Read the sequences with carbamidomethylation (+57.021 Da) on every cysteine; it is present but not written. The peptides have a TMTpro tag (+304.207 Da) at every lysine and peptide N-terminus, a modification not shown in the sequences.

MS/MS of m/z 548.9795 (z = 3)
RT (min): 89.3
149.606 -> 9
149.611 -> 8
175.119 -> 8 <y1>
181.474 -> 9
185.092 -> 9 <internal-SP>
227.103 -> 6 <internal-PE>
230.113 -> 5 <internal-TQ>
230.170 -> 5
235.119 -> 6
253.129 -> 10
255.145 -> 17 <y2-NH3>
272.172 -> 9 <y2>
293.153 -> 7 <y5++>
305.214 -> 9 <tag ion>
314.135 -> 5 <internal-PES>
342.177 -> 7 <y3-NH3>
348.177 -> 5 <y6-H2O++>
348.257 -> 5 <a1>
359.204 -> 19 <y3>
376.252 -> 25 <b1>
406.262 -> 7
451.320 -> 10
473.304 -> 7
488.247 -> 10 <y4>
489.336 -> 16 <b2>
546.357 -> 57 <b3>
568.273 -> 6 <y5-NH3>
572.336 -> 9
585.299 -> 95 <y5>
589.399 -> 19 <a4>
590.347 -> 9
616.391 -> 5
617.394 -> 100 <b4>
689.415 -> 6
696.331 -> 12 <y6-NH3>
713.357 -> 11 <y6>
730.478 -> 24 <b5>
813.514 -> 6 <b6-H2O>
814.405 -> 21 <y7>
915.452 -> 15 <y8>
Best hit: AIGALTTQPESPR
Estimated probability: 0.99
Mods: only the fixed ones | Monoisotopic mass: 1643.9167 Da | Mass error: -0.0 ppm | Explained intensity: 84% | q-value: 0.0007 | Precursor neutral mass: 1643.917 Da | Termini: one end was not made by the enzyme | Stretches of unproven order: none

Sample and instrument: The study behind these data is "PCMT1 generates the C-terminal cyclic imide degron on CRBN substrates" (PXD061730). The study's record names Homo sapiens and Mus musculus. Sample details: run type: fraction series; material: hippocampus; tmt channels: wild type and Crbn knockout mice (4 each); fraction: 10. enzyme=trypsin. Fragmentation by HCD; spectra measured on Orbitrap Eclipse.